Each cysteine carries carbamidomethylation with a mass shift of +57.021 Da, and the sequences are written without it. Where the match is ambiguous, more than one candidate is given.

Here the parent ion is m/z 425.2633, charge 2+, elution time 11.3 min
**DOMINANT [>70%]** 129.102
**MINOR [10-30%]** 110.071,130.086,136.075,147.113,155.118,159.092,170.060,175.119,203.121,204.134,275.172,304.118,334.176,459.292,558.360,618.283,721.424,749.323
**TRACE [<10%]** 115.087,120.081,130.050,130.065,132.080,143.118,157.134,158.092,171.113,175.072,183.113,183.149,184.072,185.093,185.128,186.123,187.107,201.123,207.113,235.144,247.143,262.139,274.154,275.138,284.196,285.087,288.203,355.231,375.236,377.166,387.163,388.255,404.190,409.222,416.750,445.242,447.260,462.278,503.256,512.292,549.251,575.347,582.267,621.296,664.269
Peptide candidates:
* KYVAIAGK (confident)
Formula: C40H68N10O10; Mass error: +0.1 ppm; Explained intensity: 52%; Cleavages seen: 7 of 7; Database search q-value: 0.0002; Precursor neutral mass: 848.512 Da
Peak labels:
m/z 147.113: y1
m/z 204.134: y2
m/z 275.172: y3
m/z 388.255: y4
m/z 459.292: y5
m/z 558.360: y6
m/z 721.424: y7
m/z 129.102: y1-H2O
m/z 130.086: y1-NH3
m/z 186.123: y2-H2O
m/z 187.107: y2-NH3
m/z 274.154: b2-H2O
m/z 275.138: b2-NH3
m/z 445.242: b4-NH3
m/z 416.750: p-NH3 2+
m/z 284.196: int VAI
m/z 334.176: int YVA
m/z 355.231: int VAIA
m/z 447.260: int YVAI
m/z 136.075: imm(Y)

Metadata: The peptides result from digestion with trypsin. Acquisition: HCD on Orbitrap Exploris 480.